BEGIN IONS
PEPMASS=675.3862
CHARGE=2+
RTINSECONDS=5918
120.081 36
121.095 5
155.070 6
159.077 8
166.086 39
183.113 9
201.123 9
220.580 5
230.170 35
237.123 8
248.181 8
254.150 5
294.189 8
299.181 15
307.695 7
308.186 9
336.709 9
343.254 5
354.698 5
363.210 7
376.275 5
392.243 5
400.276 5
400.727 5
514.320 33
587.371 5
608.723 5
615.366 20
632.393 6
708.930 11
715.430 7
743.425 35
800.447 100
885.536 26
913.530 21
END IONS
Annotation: 166.086: y1, 237.123: y2, 343.254: b1, 400.276: b2, 514.320: b3, 615.366: b4, 743.425: b5, 800.447: b6, 913.530: b7, 587.371: a4, 715.430: a5, 885.536: a7, 159.077: int SA, 183.113: int IS-H2O, 201.123: int IS, 120.081: F immonium, 230.170: tag ion
Peptide matches: {"(tmt)-LGNTQGIISAF": "99%"}
PTMs: a TMT 6/10/11-plex tag on the N-terminus; Calculated monoisotopic mass: 1348.7554 Da; Explained intensity: 76%; Taxon: Mus musculus; Cleavage: one end was not made by the enzyme; Stretches of unproven order: I8-S9

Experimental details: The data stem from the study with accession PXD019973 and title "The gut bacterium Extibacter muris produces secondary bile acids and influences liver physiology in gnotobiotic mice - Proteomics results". The sample material stems from Mus musculus. Experimental condition: material: liver. The protein sample was treated with trypsin for digestion. Acquisition was done on Q Exactive HF.